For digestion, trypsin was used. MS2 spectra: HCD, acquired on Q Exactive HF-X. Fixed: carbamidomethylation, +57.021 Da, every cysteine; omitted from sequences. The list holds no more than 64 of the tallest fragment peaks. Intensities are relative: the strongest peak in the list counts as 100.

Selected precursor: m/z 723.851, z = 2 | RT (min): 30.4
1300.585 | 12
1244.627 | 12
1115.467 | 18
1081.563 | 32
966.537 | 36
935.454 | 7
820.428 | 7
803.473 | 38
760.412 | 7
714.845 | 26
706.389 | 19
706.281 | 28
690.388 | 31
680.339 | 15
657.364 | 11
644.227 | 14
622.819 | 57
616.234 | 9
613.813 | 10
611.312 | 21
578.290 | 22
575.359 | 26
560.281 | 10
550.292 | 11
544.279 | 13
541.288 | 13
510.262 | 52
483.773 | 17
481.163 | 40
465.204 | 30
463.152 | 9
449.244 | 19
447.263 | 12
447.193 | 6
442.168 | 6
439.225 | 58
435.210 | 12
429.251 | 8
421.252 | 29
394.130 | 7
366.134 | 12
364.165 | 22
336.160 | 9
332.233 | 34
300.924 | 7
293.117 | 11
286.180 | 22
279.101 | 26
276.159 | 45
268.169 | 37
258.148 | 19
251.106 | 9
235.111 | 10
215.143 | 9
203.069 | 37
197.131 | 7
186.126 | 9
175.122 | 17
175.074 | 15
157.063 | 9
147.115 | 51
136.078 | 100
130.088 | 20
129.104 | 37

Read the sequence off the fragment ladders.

The precursor sits at m/z 723.851 with charge 2+, so the neutral mass is 1445.687 Da.

Series: y; read from: C-terminus; start: water plus a proton (19.018):
y1 147.115: +128.097 = K
y3 332.233: +185.118 = possibly G + K (order not shown)
y4 447.263: +115.030 = D
y5 575.359: +128.096 = K
y6 690.388: +115.029 = D
y7 803.473: +113.085 = L/I
y8 966.537: +163.064 = Y
y9 1081.563: +115.026 = D
y10 1244.627: +163.064 = Y
Gap between the last y ion and the whole peptide (MH+): 202.07 = possibly A + M, or D + S (order not shown)

In the b series, reading runs from the N-terminus and begins at a proton (1.007):
b2 203.069: +202.062 = possibly A + M, or D + S (order not shown)
b3 366.134: +163.065 = Y
b4 481.163: +115.029 = D
b5 644.227: +163.064 = Y
b(n) 1115.467: +471.240 = a gap, left open
b(n) 1300.585: +185.118 = possibly G + K (order not shown)
Spacing between the final b ion and MH+ minus water: 128.10 = K

So far the sequence reads {202.062}YDYLDKD{185.118}K, with masses in place of the unread parts. I and L are not distinguished.

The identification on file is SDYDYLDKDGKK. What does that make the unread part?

202.062 = SD (calculated 202.059)
185.118 = GK (calculated 185.116)
Peptide mass: 1445.667 Da (calculated).

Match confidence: 99%
Fragment matches:
| m/z | ion |
|---|---|
| 136.078 | immonium Y |
| 622.819 | y10(2+) |
| 147.115 | y1 |
| 481.163 | b4 |
| 803.473 | y7 |
| 203.069 | b2 |
| 129.104 | y1-H2O |
| 966.537 | y8 |
| 332.233 | y3 |
| 1081.563 | y9 |
| 690.388 | y6 |
| 575.359 | y5 |
| 279.101 | internal DY |
| 714.845 | precursor-H2O(2+) |
| 130.088 | y1-NH3 |
| 1115.467 | b9 |
| 483.773 | y8(2+) |
| 175.074 | a2 |
| 680.339 | y11(2+) |
| 644.227 | b5 |
| 541.288 | y9(2+) |
| 1300.585 | b11 |
| 366.134 | b3 |
| 447.263 | y4 |
| 1244.627 | y10 |
| 613.813 | y10-H2O(2+) |
| 186.126 | internal GK |
| 616.234 | a5 |
| 251.106 | internal DY-CO |
| 463.152 | b4-H2O |
| 429.251 | y4-H2O |
| 394.130 | internal DYD |
| 442.168 | internal YDY |